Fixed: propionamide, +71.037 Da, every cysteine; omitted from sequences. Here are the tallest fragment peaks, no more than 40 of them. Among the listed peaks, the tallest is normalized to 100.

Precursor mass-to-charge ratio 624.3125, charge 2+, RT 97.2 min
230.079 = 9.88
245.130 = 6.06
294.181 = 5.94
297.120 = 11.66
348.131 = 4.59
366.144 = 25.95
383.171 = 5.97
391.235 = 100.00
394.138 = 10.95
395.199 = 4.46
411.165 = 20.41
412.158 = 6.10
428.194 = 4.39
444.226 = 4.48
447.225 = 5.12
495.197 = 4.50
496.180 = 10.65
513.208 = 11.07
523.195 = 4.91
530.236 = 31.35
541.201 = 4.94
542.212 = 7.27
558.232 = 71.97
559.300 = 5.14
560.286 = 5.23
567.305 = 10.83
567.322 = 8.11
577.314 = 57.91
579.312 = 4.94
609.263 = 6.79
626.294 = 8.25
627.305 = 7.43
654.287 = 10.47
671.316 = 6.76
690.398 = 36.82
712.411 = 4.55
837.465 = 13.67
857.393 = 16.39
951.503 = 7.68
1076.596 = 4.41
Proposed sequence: [-18.0106]-EANNFLWPFK
Estimated confidence: likely
Precursor neutral mass: 1246.610 Da
Peak annotations: 245.130 is PF internal; 294.181 is y2; 297.120 is b3; 383.171 is a4; 391.235 is y3; 394.138 is b4-NH3; 411.165 is b4; 530.236 is a5; 541.201 is b5-NH3; 558.232 is b5; 559.300 is y4-H2O; 560.286 is y4-NH3; 577.314 is y4; 654.287 is b6-NH3; 671.316 is b6; 690.398 is y5; 837.465 is y6; 857.393 is b7; 951.503 is y7

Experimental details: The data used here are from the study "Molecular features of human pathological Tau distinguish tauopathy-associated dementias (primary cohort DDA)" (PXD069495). The sample under study is from Homo sapiens. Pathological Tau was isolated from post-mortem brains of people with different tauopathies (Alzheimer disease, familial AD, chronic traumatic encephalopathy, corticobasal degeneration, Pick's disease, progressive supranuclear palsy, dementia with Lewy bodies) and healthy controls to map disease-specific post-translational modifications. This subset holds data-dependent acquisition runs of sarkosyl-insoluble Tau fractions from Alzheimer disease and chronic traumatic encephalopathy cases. The sample: material: cerebral cortex; clinical group: chronic traumatic encephalopathy; extract: sarkosyl-insoluble fraction. The peptides come from proteins digested with trypsin. Data were collected on timsTOF Pro.